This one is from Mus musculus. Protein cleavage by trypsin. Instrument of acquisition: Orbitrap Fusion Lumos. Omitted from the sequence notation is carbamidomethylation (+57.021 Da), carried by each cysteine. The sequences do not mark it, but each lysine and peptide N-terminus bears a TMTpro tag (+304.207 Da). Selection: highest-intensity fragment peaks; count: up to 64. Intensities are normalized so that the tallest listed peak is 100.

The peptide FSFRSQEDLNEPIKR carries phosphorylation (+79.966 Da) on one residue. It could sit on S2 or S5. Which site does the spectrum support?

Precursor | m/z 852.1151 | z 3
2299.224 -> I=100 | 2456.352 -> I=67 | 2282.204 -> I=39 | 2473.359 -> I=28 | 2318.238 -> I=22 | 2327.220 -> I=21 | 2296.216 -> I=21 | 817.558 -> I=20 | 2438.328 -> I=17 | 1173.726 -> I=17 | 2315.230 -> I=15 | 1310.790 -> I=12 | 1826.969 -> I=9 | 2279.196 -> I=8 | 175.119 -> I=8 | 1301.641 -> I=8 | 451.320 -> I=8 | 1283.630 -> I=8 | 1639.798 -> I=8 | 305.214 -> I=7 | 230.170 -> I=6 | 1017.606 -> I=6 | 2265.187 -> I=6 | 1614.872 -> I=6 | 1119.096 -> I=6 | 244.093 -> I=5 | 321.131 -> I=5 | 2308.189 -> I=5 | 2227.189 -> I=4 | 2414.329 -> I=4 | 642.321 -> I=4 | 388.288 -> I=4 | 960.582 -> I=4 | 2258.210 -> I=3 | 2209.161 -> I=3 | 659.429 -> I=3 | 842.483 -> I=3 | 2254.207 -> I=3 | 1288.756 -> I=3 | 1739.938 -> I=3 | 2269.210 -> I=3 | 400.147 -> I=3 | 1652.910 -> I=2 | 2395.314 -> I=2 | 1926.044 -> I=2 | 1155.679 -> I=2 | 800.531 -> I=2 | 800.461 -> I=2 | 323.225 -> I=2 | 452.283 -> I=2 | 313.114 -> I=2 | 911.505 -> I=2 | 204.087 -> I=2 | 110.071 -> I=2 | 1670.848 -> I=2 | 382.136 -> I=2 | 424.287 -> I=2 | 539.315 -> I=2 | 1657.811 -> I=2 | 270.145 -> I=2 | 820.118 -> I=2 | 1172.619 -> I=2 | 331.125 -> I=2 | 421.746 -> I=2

The modification resides on S5; written in full, FSFRS[+79.9663]QEDLNEPIKR. When tested against b4²⁺ at 421.746, b2 at 539.315 and b4 at 842.483, the placement at S5 holds and the placement at S2 does not.

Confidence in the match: confident
Interpreted peaks:
* 175.119 = y1
* 817.558 = y4
* 1173.726 = y7
* 1288.756 = y8
* 452.283 = b1
* 539.315 = b2
* 842.483 = b4
* 421.746 = b4²⁺
* 800.531 = y4-NH3
* 1614.872 = y11-H3PO4
* 911.505 = b5-H3PO4
* 1283.630 = b8-H3PO4
* 642.321 = b8-H3PO4²⁺
* 1639.798 = b11-H3PO4
* 424.287 = a1
* 305.214 = cleaved tag